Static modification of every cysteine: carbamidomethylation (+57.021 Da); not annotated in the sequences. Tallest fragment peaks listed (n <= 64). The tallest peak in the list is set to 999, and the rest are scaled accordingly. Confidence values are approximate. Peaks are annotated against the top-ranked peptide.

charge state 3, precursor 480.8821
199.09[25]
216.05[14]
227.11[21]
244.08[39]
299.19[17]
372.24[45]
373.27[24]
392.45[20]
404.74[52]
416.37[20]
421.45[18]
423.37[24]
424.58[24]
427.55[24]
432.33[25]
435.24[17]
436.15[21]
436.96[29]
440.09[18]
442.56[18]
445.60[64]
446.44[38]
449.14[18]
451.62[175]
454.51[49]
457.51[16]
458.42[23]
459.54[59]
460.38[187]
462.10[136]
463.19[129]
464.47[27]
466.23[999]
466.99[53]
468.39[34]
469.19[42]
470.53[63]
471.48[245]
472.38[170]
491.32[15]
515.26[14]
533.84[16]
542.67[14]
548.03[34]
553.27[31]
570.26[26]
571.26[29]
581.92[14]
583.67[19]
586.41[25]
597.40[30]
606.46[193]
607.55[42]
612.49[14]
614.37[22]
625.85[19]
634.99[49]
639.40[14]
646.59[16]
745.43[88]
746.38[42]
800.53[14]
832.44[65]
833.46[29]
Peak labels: none made
Call: no reliable match
Neutral mass: 1439.624 Da

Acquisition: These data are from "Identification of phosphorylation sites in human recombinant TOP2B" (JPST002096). Biological source: Homo sapiens. Digestion: trypsin. Fragmentation was done with CID. Fragment m/z values are accurate only to about 0.5.